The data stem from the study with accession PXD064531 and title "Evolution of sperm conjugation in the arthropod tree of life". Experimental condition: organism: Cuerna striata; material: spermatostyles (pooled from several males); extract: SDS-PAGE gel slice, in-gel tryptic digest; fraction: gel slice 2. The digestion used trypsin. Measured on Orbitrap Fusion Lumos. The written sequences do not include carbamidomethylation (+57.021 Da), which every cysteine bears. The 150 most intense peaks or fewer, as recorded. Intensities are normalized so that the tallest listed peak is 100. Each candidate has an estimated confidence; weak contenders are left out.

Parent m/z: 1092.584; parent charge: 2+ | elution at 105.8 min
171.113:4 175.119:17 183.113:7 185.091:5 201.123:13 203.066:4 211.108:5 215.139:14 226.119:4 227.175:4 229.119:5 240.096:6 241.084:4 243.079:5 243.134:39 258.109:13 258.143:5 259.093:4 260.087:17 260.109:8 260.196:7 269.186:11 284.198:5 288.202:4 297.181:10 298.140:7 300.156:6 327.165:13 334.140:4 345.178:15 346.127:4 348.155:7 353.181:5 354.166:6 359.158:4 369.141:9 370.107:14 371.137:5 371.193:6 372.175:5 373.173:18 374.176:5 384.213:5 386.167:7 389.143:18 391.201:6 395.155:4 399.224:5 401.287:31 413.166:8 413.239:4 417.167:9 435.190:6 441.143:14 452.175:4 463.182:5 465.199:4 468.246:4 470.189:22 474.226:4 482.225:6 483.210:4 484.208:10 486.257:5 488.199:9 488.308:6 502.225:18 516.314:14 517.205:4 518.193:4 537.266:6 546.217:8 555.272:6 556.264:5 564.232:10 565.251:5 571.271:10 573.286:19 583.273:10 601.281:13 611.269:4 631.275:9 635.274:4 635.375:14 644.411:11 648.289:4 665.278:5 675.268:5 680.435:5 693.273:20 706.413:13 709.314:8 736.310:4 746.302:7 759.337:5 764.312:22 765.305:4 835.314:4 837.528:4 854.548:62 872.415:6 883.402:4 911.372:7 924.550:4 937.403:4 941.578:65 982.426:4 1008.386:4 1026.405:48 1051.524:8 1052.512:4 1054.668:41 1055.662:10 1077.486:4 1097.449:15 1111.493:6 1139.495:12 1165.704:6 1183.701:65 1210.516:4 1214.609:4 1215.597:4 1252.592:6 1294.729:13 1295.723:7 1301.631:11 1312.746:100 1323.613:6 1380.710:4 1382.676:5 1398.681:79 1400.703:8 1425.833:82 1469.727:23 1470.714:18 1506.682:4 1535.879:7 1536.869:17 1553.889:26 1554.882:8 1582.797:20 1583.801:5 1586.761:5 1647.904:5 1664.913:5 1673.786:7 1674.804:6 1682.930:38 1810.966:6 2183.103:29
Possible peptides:
- LEMQEQLEELSPIKDLLR: 0.95
Molecular formula: C95H162N24O32S
Theoretical neutral mass: 2183.1508 Da
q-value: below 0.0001
Fragment matches: 175.119 is y1, 183.113 is internal LS-H2O, 185.091 is internal SP, 201.123 is internal LS, 215.139 is a2, 227.175 is internal LL, 240.096 is internal QE-H2O, 241.084 is internal EE-H2O, 243.134 is b2, 258.109 is internal QE, 259.093 is internal EE, 288.202 is y2, 353.181 is internal EQL-H2O, 354.166 is internal LEE-H2O, 371.193 is internal EQL, 372.175 is internal LEE, 386.167 is internal QEQ, 401.287 is y3, 516.314 is y4, 517.205 is internal MQEQ, 518.193 is internal EMQE, 631.275 is b5, 644.411 is y5, 680.435 is internal PIKDLL, 759.337 is b6, 837.528 is y7-NH3, 854.548 is y7, 872.415 is b7, 924.550 is y8-NH3, 941.578 is y8, 1054.668 is y9, 1165.704 is y10-H2O, 1183.701 is y10, 1294.729 is y11-H2O, 1295.723 is y11-H2O isotope, 1312.746 is y11, 1425.833 is y12, 1535.879 is y13-H2O, 1536.869 is y13-NH3, 1553.889 is y13, 1554.882 is y13 isotope, 1664.913 is y14-H2O, 1682.930 is y14
Further peaks fit a co-eluting peptide: EVSDGIIAPSYSEEAFDILK (2+), giving 229.119 is b2, 260.196 is y2, 488.199 is b5, 488.308 is y4, 601.281 is b6, 635.375 is y5, 706.413 is y6, 1051.524 is y9, 1301.631 is y11, 1398.681 is y12, 1582.797 is y14